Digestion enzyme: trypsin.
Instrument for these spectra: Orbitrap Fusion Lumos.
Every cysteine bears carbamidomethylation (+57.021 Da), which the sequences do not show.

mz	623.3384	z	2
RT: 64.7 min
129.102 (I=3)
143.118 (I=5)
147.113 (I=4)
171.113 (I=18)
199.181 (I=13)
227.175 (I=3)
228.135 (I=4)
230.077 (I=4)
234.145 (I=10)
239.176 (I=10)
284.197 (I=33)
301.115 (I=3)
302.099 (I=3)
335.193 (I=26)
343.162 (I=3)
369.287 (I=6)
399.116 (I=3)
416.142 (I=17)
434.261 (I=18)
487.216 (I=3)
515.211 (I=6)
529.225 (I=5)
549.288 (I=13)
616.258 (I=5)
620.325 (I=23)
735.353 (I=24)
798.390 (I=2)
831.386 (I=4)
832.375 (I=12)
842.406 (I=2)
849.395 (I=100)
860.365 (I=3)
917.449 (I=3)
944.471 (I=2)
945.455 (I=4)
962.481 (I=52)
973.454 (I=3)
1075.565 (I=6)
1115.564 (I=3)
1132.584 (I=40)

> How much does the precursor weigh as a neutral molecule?
Evaluating 2 × (m/z − 1.00728) gives 1244.662 Da.

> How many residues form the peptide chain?
It has 12 residues.

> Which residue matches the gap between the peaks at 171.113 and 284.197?
Gap 113.084: leucine or isoleucine (L/I), residue mass 113.084.

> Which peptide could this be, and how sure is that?
1. IGLINDADVTSK	0.99

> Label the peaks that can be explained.
129.102 y1-H2O, 143.118 a2, 147.113 y1, 171.113 b2, 199.181 int(LI-CO), 227.175 int(LI), 228.135 int(IN), 230.077 int(ND), 234.145 y2, 284.197 b3, 301.115 int(NDA), 302.099 int(DAD), 335.193 y3, 343.162 int(IND), 416.142 int(NDAD), 434.261 y4, 549.288 y5, 620.325 y6, 735.353 y7, 831.386 y8-H2O, 832.375 y8-NH3, 849.395 y8, 944.471 y9-H2O, 945.455 y9-NH3, 962.481 y9, 1075.565 y10, 1115.564 y11-NH3, 1132.584 y11

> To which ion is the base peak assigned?
The peak at m/z 849.395 belongs to y8, i.e. the last 8 residues (NDADVTSK), charge 1+.

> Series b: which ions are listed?
b2 and b3.

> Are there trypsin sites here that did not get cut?
There are none.